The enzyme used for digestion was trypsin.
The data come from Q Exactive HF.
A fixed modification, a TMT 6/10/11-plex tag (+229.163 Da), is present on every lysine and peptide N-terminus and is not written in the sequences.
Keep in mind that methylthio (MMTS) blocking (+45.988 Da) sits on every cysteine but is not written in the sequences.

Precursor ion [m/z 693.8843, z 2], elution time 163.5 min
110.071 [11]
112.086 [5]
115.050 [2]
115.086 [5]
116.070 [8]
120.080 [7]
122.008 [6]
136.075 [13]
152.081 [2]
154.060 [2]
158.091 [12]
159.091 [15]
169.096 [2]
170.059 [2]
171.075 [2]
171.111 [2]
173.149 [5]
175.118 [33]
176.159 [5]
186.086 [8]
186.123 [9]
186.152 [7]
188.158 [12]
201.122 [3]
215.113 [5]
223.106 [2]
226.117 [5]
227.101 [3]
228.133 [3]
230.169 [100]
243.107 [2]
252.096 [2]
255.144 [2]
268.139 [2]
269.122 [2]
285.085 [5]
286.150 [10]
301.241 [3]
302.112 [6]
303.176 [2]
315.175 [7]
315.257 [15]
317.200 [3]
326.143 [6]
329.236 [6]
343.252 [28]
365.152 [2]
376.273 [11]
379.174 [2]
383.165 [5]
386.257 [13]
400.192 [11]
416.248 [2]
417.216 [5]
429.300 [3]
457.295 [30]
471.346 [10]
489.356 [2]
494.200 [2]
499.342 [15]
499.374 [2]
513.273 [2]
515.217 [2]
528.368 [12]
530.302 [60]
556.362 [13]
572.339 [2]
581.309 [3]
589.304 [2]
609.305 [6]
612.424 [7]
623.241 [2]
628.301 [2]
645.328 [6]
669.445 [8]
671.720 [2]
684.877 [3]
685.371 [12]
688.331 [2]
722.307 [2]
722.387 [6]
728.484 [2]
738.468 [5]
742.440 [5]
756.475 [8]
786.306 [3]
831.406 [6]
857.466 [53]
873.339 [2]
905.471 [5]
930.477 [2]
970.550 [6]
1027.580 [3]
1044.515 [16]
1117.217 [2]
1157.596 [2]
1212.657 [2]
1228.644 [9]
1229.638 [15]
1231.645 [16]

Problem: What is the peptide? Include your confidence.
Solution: LNVWDIGGQR 99%

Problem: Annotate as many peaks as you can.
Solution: 230.169 is tag ion, 530.302 is y5, 857.466 is b5, 175.118 is y1, 457.295 is b2, 343.252 is b1, 1044.515 is y9, 315.257 is a1, 159.091 is immonium W, 556.362 is b3, 158.091 is y1-17, 685.371 is precursor-17^2+, 528.368 is a3, 400.192 is y4-17, 286.150 is y2-17, 186.086 is internal-GQ, 645.328 is y6, 831.406 is y7, 302.112 is internal-WD, 970.550 is b6, 112.086 is immonium R-17, 742.440 is b4, 417.216 is y4, 1027.580 is b7, 228.133 is internal-IGG, 684.877 is precursor-18^2+, 429.300 is a2, 303.176 is y2, 243.107 is internal-GGQ, 115.050 is internal-GG, 1212.657 is b9, 628.301 is y6-17, 930.477 is y8, 171.111 is internal-IG, 513.273 is y5-17